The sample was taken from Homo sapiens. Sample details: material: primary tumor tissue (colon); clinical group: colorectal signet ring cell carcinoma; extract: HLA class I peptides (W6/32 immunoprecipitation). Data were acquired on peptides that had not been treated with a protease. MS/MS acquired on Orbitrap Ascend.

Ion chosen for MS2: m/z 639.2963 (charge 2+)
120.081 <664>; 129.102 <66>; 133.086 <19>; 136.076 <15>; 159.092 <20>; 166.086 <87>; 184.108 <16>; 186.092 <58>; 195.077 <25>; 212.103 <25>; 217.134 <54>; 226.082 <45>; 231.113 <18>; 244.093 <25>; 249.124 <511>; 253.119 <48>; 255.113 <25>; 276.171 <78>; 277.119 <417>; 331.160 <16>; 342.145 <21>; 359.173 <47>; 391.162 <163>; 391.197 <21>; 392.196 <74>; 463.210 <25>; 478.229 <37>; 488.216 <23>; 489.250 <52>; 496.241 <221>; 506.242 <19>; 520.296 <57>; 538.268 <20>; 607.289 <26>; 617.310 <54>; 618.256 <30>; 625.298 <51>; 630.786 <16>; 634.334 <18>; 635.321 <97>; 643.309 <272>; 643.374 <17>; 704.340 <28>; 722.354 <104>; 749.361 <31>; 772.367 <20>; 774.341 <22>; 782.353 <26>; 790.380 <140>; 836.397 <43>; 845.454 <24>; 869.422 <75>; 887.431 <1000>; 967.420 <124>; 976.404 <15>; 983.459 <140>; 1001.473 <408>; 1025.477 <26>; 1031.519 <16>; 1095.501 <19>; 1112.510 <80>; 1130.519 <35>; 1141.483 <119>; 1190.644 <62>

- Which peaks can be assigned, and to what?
  y_7 887.431, imm. F 120.081, a_2 249.124, b_2 277.119, y_8 1001.473, y_5 643.309, y_4 496.241, b_3 391.162, y_6 790.380, y_8-H2O 983.459, PFFKDS internal 722.354, PFFKD internal 635.321, y_1 166.086, b_9 1112.510, FK internal 276.171, y_7-H2O 869.422, PFF internal 392.196, PFFK internal 520.296, y_5-H2O 625.298, y_2 253.119, NPF internal 359.173, EN-H2O internal 226.082, y_4-H2O 478.229, y_9 1130.519, b_5-NH3 618.256, b_8 1025.477, b_6 782.353, EN internal 244.093, NP internal 212.103, b_4 488.216, FKD internal 391.197, FFKD internal 538.268, y_6-H2O 772.367, NPFF internal 506.242, precursor-NH3++ 630.786, NP-CO internal 184.108, KDS internal 331.160

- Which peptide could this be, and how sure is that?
  FENPFFKDSF
Estimated confidence: 99%

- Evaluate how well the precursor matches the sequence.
  +1.3 ppm, based on a calculated m/z of 639.2955.